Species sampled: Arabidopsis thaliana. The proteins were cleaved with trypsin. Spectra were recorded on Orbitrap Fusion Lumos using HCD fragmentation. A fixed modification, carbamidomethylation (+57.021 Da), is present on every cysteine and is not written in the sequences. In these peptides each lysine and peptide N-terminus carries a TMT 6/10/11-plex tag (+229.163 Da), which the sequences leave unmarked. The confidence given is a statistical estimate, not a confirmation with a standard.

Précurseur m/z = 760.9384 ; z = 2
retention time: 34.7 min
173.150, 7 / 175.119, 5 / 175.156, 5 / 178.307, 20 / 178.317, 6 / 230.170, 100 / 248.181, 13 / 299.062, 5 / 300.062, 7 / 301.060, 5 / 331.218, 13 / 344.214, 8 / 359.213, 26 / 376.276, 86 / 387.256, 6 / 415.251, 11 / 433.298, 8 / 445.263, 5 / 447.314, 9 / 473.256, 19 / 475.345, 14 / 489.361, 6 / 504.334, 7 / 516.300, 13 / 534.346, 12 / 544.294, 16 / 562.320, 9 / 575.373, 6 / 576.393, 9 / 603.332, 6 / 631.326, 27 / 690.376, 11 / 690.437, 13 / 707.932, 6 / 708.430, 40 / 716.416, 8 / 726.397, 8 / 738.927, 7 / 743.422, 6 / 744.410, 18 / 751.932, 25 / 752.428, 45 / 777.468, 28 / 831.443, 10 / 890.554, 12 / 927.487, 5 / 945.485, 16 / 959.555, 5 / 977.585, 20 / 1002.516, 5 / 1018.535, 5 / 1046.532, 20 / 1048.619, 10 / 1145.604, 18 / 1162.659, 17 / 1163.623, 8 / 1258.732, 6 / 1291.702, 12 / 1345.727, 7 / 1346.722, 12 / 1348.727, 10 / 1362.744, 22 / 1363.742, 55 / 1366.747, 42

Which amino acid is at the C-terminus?
It is lysine (K).

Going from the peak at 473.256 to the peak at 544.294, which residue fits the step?
Spacing 71.038 -> alanine (A), residue mass 71.037.

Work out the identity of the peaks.
376.276 [y1 +K], 475.345 [y2 +V], 576.393 [y3 +T], 690.437 [y4 +N], 777.468 [y5 +S], 890.554 [y6 +L], 977.585 [y7 +S], 1048.619 [y8 +A], 1162.659 [y9 +N], 359.213 [b1 +E], 473.256 [b2 +N], 544.294 [b3 +A], 631.326 [b4 +S], 744.410 [b5 +L], 831.443 [b6 +S], 945.485 [b7 +N], 1046.532 [b8 +T], 1145.604 [b9 +V], 726.397 [b5-H2O], 331.218 [a1], 445.263 [a2], 516.300 [a3], 603.332 [a4], 716.416 [a5], 1018.535 [a8], 751.932 [precursor-H2O(2+)], 752.428 [precursor-NH3(2+)], 230.170 [whole tag]

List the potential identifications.
ENASLSNTVK
Certainty: 0.99
Next best: none found

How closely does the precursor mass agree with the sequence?
m/z calculated: 760.9379. Resulting error: +0.7 ppm.

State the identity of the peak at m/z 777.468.
The ion at m/z 777.468 is y5, corresponding to the last 5 residues (SNTVK), charge 1+.

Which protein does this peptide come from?
Uncharacterized protein At4g15545 (At4g15545, Q93W28), residues 110 to 119; it is shared, with other genes numbering 1.

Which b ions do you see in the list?
b1, b2, b3, b4, b5, b6, b7, b8 and b9.